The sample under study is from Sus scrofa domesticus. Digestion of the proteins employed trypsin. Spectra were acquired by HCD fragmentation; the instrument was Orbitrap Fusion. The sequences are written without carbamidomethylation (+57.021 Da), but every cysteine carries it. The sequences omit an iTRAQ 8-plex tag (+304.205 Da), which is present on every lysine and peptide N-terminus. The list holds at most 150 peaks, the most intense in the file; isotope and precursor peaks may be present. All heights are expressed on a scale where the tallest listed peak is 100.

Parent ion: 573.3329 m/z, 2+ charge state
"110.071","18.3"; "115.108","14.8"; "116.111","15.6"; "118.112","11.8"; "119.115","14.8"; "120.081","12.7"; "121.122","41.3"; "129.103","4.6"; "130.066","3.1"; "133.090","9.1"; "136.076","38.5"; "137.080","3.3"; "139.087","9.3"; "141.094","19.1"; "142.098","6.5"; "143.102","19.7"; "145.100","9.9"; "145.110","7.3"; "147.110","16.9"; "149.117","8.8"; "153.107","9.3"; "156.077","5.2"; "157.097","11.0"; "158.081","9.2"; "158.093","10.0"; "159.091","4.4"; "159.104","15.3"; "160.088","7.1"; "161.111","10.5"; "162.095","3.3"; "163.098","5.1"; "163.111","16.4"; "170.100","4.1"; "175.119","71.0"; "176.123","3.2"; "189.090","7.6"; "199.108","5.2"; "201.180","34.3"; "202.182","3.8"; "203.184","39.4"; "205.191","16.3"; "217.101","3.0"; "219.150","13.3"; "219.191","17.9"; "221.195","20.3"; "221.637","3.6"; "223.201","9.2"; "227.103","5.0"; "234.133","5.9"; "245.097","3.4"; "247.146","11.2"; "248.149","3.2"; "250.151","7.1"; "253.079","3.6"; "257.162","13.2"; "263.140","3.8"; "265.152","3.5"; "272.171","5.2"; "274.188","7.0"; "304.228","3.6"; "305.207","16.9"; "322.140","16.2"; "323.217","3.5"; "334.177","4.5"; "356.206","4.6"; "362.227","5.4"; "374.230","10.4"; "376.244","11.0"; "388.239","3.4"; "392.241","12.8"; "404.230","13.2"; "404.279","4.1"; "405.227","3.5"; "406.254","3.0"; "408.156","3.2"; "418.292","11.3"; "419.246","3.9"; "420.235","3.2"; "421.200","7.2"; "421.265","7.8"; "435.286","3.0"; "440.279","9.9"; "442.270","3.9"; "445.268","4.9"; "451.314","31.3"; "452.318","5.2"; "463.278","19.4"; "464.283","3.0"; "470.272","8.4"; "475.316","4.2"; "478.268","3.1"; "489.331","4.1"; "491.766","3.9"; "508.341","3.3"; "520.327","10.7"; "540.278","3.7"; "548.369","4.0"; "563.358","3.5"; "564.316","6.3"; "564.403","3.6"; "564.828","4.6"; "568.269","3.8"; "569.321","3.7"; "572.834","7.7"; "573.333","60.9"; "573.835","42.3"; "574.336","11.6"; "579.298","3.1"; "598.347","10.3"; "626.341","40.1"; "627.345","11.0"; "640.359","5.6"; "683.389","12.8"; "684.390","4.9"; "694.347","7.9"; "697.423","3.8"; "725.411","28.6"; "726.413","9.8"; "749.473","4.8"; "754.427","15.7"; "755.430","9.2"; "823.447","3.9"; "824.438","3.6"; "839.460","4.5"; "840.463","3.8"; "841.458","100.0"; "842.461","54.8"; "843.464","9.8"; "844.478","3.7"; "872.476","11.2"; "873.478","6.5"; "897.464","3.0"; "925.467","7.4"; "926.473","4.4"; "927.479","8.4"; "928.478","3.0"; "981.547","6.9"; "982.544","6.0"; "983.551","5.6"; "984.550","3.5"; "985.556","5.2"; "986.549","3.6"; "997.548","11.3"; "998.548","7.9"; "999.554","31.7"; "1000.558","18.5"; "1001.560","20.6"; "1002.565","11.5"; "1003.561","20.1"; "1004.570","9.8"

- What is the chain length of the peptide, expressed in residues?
  It contains 7 residues.

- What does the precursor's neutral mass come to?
  Applying (m/z − 1.00728) × 2 yields 1144.651 Da.

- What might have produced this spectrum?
  SAYVFVR
Chance of being right: 0.98

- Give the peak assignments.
  tag reporter at 115.108, tag reporter at 116.111, tag reporter at 118.112, tag reporter at 119.115, tag reporter at 121.122, imm Y at 136.076, imm Y isotope at 137.080, y1-NH3 at 158.093, y1 at 175.119, y1 isotope at 176.123, y2-NH3 at 257.162, y2 at 274.188, internal AYV at 334.177, b1 at 392.241, y3-NH3 at 404.230, a2 at 435.286, b2-H2O at 445.268, b2 at 463.278, b2 isotope at 464.283, y4 at 520.327, p-NH3++ at 564.828, p++ at 573.333, p++ isotope at 573.835, p++ 2nd isotope at 574.336, a3 at 598.347, b3 at 626.341, b3 isotope at 627.345, y5 at 683.389, y5 isotope at 684.390, a4 at 697.423, b4 at 725.411, b4 isotope at 726.413, y6 at 754.427, y6 isotope at 755.430, b5 at 872.476, b5 isotope at 873.478

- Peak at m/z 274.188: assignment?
  You are looking at y2 at m/z 274.188, which corresponds to the last 2 residues (VR), charge 1+.